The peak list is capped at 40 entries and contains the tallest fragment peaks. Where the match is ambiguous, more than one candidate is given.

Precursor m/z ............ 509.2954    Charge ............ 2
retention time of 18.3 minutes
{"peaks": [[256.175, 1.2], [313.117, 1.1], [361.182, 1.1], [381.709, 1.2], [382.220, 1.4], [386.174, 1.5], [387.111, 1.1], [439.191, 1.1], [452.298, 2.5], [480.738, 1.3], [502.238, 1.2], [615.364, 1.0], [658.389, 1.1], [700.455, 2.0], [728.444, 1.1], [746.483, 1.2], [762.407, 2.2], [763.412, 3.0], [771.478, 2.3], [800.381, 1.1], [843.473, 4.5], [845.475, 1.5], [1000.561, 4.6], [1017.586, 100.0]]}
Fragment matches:
256.18,b2
381.71,y6^2
452.30,b4
615.36,b5
728.44,b6
762.41,y6
843.47,b7
1017.59,prec
Peptide matches:
- RVPVYIDR	fairly high
Chemical formula: C46H76N14O12
Precursor error: -0.5 ppm
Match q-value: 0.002
Organism: Caulobacter vibrioides
Residues whose order the peaks leave open: R1-V2, P3-V4

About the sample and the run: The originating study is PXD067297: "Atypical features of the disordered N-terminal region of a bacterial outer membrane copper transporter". Sample species: Caulobacter vibrioides NA1000. Sample conditions: strain: NA1000; medium: PYE. Digestion was done with trypsin. Acquired on timsTOF Pro.